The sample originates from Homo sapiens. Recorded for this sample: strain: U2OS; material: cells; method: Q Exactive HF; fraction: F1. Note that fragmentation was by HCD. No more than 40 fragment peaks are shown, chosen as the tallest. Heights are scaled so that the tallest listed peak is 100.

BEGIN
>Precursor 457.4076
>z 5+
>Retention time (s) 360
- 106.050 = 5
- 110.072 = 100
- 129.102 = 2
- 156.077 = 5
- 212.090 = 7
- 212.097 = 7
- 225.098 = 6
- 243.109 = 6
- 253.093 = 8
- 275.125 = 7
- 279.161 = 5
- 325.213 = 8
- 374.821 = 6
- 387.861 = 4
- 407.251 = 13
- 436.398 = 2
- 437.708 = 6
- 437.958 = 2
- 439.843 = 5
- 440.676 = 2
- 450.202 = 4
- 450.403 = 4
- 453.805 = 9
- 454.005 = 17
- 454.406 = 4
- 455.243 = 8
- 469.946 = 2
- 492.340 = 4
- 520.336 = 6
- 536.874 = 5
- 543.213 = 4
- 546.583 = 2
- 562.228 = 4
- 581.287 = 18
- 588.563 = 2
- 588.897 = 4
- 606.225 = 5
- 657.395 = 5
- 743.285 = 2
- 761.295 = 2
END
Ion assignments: y1 +S 106.050 | y2 +H 243.109 | y6 761.295 | y9+++ +HHS 374.821 | y14+++ 588.563 | b3 +RIH 407.251 | b4 +I 520.336 | b5 +H 657.395 | b7++ +HD 455.243 | b9++ +HD 581.287 | b9+++ 387.861 | b13+++ 546.583 | y2-H2O 225.098 | y6-H2O 743.285 | a4 492.340 | precursor-H2O^5 453.805 | precursor-NH3^5 454.005 | int HD 253.093 | int HH 275.125 | immonium H 110.072 | y14+++ isotope 588.897
First choice: RIHIHHDHDHHSDHEHHS (0.99)
PTMs: none
Formula: C95H131N39O29
Monoisotopic mass: 2281.9975 Da
Mass error: +1.8 ppm
Protein match: Zinc transporter ZIP6 (SLC39A6, Q13433)
Taxon: Homo sapiens
Order not shown by the fragments: R1-H3, H6-D7, H8-D9, H10-S12, H14-H16